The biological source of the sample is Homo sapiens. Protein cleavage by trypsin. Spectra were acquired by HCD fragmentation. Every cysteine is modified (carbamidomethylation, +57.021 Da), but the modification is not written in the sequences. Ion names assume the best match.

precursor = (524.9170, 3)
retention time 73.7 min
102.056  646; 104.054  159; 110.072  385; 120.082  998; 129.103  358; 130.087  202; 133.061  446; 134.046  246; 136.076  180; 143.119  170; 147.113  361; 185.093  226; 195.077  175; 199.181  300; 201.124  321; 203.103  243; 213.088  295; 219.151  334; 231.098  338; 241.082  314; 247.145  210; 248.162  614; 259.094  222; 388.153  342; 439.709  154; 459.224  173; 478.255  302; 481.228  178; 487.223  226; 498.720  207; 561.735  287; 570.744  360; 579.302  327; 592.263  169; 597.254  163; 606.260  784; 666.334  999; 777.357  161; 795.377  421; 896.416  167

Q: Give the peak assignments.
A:
102.056 → a1
120.082 → immonium F
129.103 → y1-H2O
130.087 → y1-NH3
147.113 → y1
185.093 → TT-H2O internal
203.103 → TT internal
219.151 → FV-CO internal
231.098 → a2
241.082 → b2-H2O
247.145 → FV internal
248.162 → y2
259.094 → b2
388.153 → b3-H2O
439.709 → y8-H2O++
478.255 → y4
487.223 → b4-H2O
579.302 → y5
666.334 → y6
795.377 → y7

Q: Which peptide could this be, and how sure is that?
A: EEFVATTESTTETK
Match confidence: confident

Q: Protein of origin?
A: Polymeric immunoglobulin receptor (PIGR, P01833), residues 713 to 726.

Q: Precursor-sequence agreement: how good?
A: By calculation the m/z is 524.9140, which means an error of +5.7 ppm.